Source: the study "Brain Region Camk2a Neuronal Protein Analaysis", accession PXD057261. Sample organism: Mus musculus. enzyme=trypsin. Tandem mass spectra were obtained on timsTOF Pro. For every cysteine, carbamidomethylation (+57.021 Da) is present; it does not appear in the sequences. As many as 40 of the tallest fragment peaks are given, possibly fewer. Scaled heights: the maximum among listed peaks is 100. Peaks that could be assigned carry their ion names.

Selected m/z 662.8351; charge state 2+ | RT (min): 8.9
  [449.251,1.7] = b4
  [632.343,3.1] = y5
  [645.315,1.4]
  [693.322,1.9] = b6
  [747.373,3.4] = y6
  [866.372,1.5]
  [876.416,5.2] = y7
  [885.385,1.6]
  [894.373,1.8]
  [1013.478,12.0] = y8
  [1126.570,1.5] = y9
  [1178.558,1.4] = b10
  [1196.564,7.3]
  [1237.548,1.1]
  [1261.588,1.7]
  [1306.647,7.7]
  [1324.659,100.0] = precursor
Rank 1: [+27.9949]-LGIHEDSQNRK - 0.85
Molecular formula: C54H89N19O20
Theoretical neutral mass: 1323.6531 Da
Explained intensity: 84%
Cleavages seen: 6 of 10
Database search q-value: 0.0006
From protein: Heat shock protein HSP 90-alpha (Hsp90aa1, P07901)
Observed mass: 1323.656 Da